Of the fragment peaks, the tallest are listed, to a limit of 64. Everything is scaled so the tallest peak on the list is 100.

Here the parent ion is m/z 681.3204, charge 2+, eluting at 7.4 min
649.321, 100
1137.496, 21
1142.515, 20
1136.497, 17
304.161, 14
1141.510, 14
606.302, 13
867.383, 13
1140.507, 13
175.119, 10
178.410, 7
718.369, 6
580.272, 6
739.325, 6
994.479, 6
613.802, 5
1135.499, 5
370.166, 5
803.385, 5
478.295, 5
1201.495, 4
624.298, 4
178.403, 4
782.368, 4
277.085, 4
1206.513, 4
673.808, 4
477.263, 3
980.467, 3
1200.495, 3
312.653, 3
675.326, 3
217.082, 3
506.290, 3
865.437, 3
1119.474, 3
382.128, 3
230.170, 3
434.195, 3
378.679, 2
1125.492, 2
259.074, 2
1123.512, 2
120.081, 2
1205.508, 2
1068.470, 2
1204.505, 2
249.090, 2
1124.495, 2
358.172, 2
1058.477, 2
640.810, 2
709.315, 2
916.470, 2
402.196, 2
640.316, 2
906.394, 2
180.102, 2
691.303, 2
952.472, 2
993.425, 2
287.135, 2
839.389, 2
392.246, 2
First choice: [TMTpro]-SNM[Oxidation]EFEER
Match probability: 90%
Modifications: a TMTpro tag on the N-terminus and oxidation on M3; Elemental formula: C50[13C]7H89N13[15N]2O21S; Calculated monoisotopic mass: 1360.6254 Da; Precursor error: +0.6 ppm; Cleavages seen: 6 of 7; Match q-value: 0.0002; Source protein: High mobility group protein 20A (HMG20A, Q9NP66); Location: 242-249; Order taken from the database: F5-E6
Peak annotations:
immonium F	120.081
y1	175.119
y2-NH3	287.135
y2	304.161
b1	392.246
a2	478.295
b2	506.290
y4	580.272
p-CH4SO 2+	649.321
y5-H2O	691.303
y5	709.315
b4-CH4SO	718.369
b4	782.368
b5-CH4SO	865.437
y7-CH4SO	906.394
b6-CH4SO	994.479
b6	1058.477

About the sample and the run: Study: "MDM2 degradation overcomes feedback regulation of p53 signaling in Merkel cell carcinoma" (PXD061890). The origin of the sample is Homo sapiens. Protein cleavage by trypsin. Spectra were acquired by HCD fragmentation; the instrument was Orbitrap Fusion Lumos.